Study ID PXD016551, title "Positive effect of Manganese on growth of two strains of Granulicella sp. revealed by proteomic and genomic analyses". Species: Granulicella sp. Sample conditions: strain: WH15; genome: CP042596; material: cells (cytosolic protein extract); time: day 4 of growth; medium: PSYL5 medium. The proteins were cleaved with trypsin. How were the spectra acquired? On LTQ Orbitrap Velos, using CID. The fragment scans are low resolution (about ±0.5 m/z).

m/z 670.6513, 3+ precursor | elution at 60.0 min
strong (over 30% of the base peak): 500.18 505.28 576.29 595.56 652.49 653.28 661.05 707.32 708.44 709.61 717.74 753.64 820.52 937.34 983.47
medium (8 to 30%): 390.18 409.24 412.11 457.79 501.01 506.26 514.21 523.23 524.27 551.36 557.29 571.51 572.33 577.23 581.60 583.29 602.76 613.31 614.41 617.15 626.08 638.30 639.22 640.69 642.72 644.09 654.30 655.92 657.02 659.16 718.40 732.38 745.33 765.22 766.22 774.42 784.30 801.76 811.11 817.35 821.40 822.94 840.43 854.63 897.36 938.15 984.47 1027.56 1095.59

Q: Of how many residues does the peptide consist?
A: 19 residues in total.

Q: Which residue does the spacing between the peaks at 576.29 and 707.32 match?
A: Difference 131.03, in line with methionine (M) (residue mass 131.04).

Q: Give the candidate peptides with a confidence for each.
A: ADKEGAMNPIYIMADSGAR
Estimated confidence: 99%

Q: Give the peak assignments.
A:
390.18,y4
409.24,b8^2
457.79,b9^2
505.28,y5
506.26,y5 iso1
514.21,b10^2
576.29,y6
577.23,y6 iso1
595.56,b11^2
652.49,b12^2
707.32,y7
708.44,y7 iso1
717.74,b13^2
753.64,b14^2
811.11,b15^2
817.35,b8
820.52,y8
821.40,y8 iso1
854.63,b16^2
983.47,y9
984.47,y9 iso1
1027.56,b10

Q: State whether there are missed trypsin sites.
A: Yes; the enzyme missed 1, after K3.